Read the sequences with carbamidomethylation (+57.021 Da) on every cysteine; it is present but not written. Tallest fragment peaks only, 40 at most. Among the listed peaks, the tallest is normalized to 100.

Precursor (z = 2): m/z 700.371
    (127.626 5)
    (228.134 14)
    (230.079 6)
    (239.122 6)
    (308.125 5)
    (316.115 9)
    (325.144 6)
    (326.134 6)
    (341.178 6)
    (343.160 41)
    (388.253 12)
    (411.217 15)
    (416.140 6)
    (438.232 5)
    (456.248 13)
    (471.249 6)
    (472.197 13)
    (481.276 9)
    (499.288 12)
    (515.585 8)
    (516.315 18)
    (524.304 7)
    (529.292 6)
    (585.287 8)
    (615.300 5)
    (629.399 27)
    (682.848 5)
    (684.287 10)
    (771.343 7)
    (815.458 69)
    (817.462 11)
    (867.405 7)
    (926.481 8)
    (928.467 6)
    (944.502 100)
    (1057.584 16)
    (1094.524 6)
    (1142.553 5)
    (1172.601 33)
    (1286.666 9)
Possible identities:
* LNDLEEALQKAR 90%
Mods: none | Formula: C59H102N18O21 | Theoretical neutral mass: 1398.7467 Da | Explained intensity: 50% | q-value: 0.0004 | Protein: Keratin 2 (KRT2, G3MZ71) | Residues: 442-453 | Protein's organism: Bos taurus
Peak annotations: 228.134 -> b2 | 325.144 -> b3-H2O | 326.134 -> b3-NH3 | 343.160 -> b3 | 438.232 -> b4-H2O | 456.248 -> b4 | 585.287 -> b5 | 815.458 -> y7 | 944.502 -> y8 | 1057.584 -> y9 | 1286.666 -> y11

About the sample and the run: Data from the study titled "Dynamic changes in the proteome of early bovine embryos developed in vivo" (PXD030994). The sample was obtained from Bos taurus. enzyme=trypsin. Instrument: timsTOF Pro.